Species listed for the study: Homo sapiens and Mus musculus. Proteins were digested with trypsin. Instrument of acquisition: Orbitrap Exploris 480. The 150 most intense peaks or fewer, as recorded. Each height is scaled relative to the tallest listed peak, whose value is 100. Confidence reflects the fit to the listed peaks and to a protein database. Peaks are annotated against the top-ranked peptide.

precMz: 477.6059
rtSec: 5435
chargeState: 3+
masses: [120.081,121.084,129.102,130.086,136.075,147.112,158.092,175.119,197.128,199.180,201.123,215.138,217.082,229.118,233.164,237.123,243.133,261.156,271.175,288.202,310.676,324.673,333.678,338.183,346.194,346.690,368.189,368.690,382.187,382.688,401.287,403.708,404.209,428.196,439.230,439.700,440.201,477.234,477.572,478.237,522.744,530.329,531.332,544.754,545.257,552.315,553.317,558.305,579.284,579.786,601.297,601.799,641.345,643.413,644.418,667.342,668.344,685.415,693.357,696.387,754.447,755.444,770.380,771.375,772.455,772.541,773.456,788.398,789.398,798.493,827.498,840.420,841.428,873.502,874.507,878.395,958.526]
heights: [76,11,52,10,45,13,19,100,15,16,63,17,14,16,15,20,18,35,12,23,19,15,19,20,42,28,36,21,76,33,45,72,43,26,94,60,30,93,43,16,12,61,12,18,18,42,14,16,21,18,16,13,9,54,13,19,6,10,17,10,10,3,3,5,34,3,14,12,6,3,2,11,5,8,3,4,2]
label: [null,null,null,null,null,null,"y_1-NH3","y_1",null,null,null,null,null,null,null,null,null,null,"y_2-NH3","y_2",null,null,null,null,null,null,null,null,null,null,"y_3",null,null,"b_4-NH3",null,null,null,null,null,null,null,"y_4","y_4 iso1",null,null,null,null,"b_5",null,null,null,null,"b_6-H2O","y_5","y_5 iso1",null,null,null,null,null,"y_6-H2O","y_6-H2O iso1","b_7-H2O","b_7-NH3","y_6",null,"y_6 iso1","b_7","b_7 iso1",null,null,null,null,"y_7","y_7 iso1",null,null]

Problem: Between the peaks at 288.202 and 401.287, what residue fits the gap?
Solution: Difference 113.085, in line with leucine or isoleucine (L/I) (residue mass 113.084).

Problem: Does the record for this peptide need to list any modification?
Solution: Modifications to report: none.

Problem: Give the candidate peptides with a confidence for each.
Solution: KMANLTELELIR
Estimated probability: 0.99

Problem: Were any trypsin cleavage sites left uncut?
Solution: Yes: after K1 (1 in all).

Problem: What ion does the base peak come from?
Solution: The peak at m/z 175.119 comes from y_1, that is, the last residue (R), charge 1+.